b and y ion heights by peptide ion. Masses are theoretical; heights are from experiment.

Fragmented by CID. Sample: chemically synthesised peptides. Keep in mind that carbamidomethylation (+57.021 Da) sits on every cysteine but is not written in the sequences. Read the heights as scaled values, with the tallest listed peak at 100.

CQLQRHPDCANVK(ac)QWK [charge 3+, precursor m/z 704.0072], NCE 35
1) 289.096,7 "b2"
2) 316.182,3 "y4^2+"
3) 333.192,11 "y2"
4) 343.674,3 "b5^2+"
5) 402.181,8 "b3"
6) 412.203,4 "b6^2+"
7) 458.256,2 "y7^2+"
8) 461.251,7 "y3"
9) 518.243,35 "b8^2+"
10) 530.239,8 "b4"
11) 538.271,3 "y8^2+"
12) 595.785,3 "y9^2+"
13) 598.258,15 "b9^2+"
14) 631.356,19 "y4"
15) 633.777,9 "b10^2+"
16) 644.311,60 "y10^2+"
17) 686.340,100 "b5"
18) 690.798,7 "b11^2+"
19) 730.425,7 "y5"
20) 740.333,11 "b12^2+"
21) 790.891,13 "y12^2+"
22) 823.399,55 "b6"
23) 825.385,18 "b13^2+"
24) 844.468,12 "y6"
25) 854.920,16 "y13^2+"
26) 889.415,45 "b14^2+"
27) 911.462,42 "y14^2+"
28) 915.505,12 "y7"
29) 920.452,15 "b7"
30) 975.492,2 "y15^2+"
31) 982.454,16 "b15^2+"
32) 1035.479,3 "b8"
33) 1075.535,22 "y8"
34) 1190.562,5 "y9"
35) 1266.547,3 "b10"
36) 1287.615,9 "y10"
37) 1479.658,2 "b12"

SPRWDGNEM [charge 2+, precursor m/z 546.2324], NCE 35
1) 185.092,2 "b2"
2) 279.101,7 "y2"
3) 321.653,2 "b5^2+"
4) 341.193,6 "b3"
5) 393.144,2 "y3"
6) 407.186,8 "b7^2+"
7) 450.165,6 "y4"
8) 454.190,19 "y7^2+"
9) 471.707,100 "b8^2+"
10) 502.716,6 "y8^2+"
11) 527.273,8 "b4"
12) 565.192,4 "y5"
13) 642.299,14 "b5"
14) 699.321,7 "b6"
15) 751.272,7 "y6"
16) 813.364,21 "b7"
17) 907.373,4 "y7"
18) 942.406,39 "b8"

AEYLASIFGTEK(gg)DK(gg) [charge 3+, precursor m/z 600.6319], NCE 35
1) 201.087,13 "b2"
2) 261.156,5 "y1"
3) 364.150,10 "b3"
4) 376.183,4 "y2"
5) 424.709,1 "y5^2+"
6) 453.220,4 "y6^2+"
7) 477.234,6 "b4"
8) 526.754,9 "y7^2+"
9) 548.271,6 "b5"
10) 583.296,7 "y8^2+"
11) 618.321,7 "y3"
12) 626.812,10 "y9^2+"
13) 635.304,2 "b6"
14) 662.331,38 "y10^2+"
15) 712.856,1 "b12^2+"
16) 718.873,22 "y11^2+"
17) 747.363,3 "y4"
18) 748.388,3 "b7"
19) 770.370,4 "b13^2+"
20) 800.404,100 "y12^2+"
21) 848.411,2 "y5"
22) 864.926,4 "y13^2+"
23) 905.432,4 "y6"
24) 1052.501,3 "y7"
25) 1053.525,2 "b10"

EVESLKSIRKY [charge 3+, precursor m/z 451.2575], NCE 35
1) 333.700,2 "y5^2+"
2) 397.748,3 "y6^2+"
3) 445.193,100 "b4"
4) 454.290,1 "y7^2+"
5) 497.806,8 "y8^2+"
6) 562.327,7 "y9^2+"
7) 585.846,10 "b10^2+"

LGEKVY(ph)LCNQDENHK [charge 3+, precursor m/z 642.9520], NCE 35
1) 199.611,7 "y3^2+"
2) 264.132,4 "y4^2+"
3) 284.172,12 "y2"
4) 300.155,5 "b3"
5) 321.646,3 "y5^2+"
6) 385.675,18 "y6^2+"
7) 398.215,19 "y3"
8) 428.250,40 "b4"
9) 442.220,16 "b7^2+"
10) 442.696,36 "y7^2+"
11) 522.235,55 "b8^2+"
12) 527.319,51 "b5"
13) 579.254,88 "y9^2+"
14) 700.769,67 "y10^2+"
15) 750.303,50 "y11^2+"
16) 765.321,11 "b12^2+"
17) 770.348,90 "b6"
18) 814.350,35 "y12^2+"
19) 822.342,15 "b13^2+"
20) 878.872,12 "y13^2+"
21) 883.432,100 "b7"
22) 884.386,45 "y7"
23) 890.872,42 "b14^2+"
24) 907.382,36 "y14^2+"
25) 1043.463,34 "b8"
26) 1044.416,16 "y8"
27) 1157.506,28 "b9"
28) 1400.592,2 "b11"
29) 1643.677,2 "b13"

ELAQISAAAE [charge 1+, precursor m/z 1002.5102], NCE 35
1) 442.230,2 "b4"
2) 448.204,2 "y5"
3) 555.314,9 "b5"
4) 561.288,5 "y6"
5) 642.346,7 "b6"
6) 689.346,6 "y7"
7) 713.383,23 "b7"
8) 760.384,5 "y8"
9) 784.420,74 "b8"
10) 855.457,100 "b9"
11) 873.468,2 "y9"

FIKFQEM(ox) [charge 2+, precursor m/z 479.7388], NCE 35
1) 166.053,10 "y1"
2) 261.160,27 "b2"
3) 295.096,5 "y2"
4) 389.255,3 "b3"
5) 397.216,1 "b6^2+"
6) 406.205,2 "y6^2+"
7) 423.154,3 "y3"
8) 536.323,2 "b4"
9) 570.223,12 "y4"
10) 664.382,9 "b5"
11) 698.318,100 "y5"
12) 793.424,15 "b6"
13) 811.402,3 "y6"

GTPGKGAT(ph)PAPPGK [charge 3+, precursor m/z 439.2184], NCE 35
1) 159.076,7 "b2"
2) 199.624,2 "y4^2+"
3) 283.668,100 "y6^2+"
4) 285.156,5 "b7^2+"
5) 301.187,2 "y3"
6) 313.151,2 "b4"
7) 375.663,26 "b8^2+"
8) 398.240,29 "y4"
9) 409.694,4 "y8^2+"
10) 424.189,22 "b9^2+"
11) 459.708,7 "b10^2+"
12) 469.277,6 "y5"
13) 498.267,1 "b6"
14) 508.234,23 "b11^2+"
15) 530.763,17 "y11^2+"
16) 556.760,2 "b12^2+"
17) 566.330,52 "y6"
18) 579.289,1 "y12^2+"
19) 585.271,2 "b13^2+"
20) 750.318,21 "b8"